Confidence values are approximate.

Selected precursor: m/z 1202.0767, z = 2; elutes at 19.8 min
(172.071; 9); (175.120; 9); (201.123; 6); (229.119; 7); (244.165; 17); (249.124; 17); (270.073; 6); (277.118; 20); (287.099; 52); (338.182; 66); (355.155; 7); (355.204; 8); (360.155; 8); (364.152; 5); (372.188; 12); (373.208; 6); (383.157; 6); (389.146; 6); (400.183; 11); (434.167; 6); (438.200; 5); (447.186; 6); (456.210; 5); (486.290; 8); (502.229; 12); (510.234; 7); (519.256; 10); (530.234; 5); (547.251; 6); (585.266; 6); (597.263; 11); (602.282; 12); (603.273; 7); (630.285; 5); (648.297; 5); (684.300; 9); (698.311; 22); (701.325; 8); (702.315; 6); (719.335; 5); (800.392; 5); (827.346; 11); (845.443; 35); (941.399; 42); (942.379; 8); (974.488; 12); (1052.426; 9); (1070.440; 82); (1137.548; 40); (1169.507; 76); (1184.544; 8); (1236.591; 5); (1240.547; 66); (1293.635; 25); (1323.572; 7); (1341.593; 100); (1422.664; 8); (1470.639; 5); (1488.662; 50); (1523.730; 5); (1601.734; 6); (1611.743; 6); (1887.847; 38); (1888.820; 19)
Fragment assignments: y1 +R (175.120); y2 +Y (338.182); y11 (1169.507); b5 (585.266); b12 (1422.664); b13 +T (1523.730)
Best candidate: ADNQRILEFFGMTSSDVPGYR, 40%; another sequence or form, 60%

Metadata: Recorded for this sample: organism: Anoplocephala perfoliata; material: excretory-secretory products (culture supernatant of adult worms); medium: supplemented DMEM; time: 5 h in vitro maintenance. Proteolytic enzyme: trypsin. Acquisition was done on Q Exactive HF.